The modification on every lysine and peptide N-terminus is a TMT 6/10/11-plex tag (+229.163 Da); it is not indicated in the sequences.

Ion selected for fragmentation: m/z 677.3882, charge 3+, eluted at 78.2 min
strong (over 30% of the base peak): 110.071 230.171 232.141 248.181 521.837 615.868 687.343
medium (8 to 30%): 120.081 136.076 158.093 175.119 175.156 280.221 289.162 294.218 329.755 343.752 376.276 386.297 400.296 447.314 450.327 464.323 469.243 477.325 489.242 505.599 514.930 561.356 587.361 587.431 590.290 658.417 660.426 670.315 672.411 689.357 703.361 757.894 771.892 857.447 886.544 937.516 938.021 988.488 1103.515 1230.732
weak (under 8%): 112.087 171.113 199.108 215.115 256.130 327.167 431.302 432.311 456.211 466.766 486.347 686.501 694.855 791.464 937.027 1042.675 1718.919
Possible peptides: {"KVLQDMGLPTGAEGR": 0.99}
Mods: only the fixed ones; Calculated monoisotopic mass: 2029.1396 Da; Species: Homo sapiens; Precursor neutral mass: 2029.143 Da
What each peak is:
m/z 521.837: b5^2+
m/z 230.171: whole tag
m/z 615.868: b7^2+
m/z 687.343: y7
m/z 232.141: y2
m/z 988.488: y10
m/z 343.752: b2^2+
m/z 294.218: b1^2+
m/z 175.119: y1
m/z 587.361: b6^2+
m/z 400.296: b3^2+
m/z 464.323: b4^2+
m/z 590.290: y6
m/z 857.447: y9
m/z 672.411: b8^2+
m/z 489.242: y5
m/z 158.093: y1-NH3
m/z 587.431: b1
m/z 670.315: y7-NH3
m/z 1230.732: b7
m/z 1103.515: y11
m/z 791.464: b11-NH3^2+
m/z 112.087: imm(R-NH3)
m/z 199.108: int. PT
m/z 171.113: int. GL
m/z 1042.675: b5
m/z 256.130: int. PTG
m/z 686.501: b2
m/z 456.211: int. PTGAE
m/z 215.115: y2-NH3
m/z 327.167: int. PTGA

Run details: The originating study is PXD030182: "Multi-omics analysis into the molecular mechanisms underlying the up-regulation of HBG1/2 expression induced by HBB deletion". organism=Homo sapiens. The sample: strain: HUDEP2; material: cells; mixed conditions: wild type and HBB knockout. Digestion was done with trypsin. Fragmentation was carried out by HCD, with LTQ Orbitrap as the instrument.